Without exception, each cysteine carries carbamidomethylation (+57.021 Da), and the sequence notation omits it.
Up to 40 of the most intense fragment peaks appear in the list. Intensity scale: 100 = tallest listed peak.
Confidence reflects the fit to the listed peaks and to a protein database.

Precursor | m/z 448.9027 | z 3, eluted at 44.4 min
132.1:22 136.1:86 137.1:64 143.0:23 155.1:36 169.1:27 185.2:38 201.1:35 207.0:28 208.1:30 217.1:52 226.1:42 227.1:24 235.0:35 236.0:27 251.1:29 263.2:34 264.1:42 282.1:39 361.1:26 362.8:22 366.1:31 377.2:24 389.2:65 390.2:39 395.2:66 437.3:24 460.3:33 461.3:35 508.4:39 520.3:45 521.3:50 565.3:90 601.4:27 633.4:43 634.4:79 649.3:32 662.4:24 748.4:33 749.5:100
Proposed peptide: LHDPEGMGIIPR[Label:13C(6)15N(4)]
Reliability: 99%
PTMs: a heavy SILAC label on R12; Formula: C52[13C]6H95N13[15N]4O17S; Backbone bonds with an ion: 8 of 11; Species: Homo sapiens; Order not fixed by the main ion series: L1-H2, P4-G6
Peaks accounted for: 565.3 -> y5; 395.2 -> y3; 264.1 -> y2-H2O; 282.1 -> y2; 508.4 -> y4; 185.2 -> y1; 649.3 -> b6; 366.1 -> b3; 251.1 -> b2; 377.2 -> y7^2+ or y3-H2O

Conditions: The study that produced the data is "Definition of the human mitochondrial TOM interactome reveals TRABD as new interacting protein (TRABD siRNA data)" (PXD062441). Taxonomy: Homo sapiens. Sample details: strain: HEK293 Flp-In T-REx; material: whole cell lysate; medium: SILAC DMEM high glucose with 10% dialyzed FBS; time: 72 h after siRNA transfection; silac mix: TRABD siRNA versus non-targeting siRNA. The protease used was trypsin. Peptides were fragmented with HCD and the spectra were recorded on Orbitrap Ascend. Fragment tolerance: 0.5 m/z.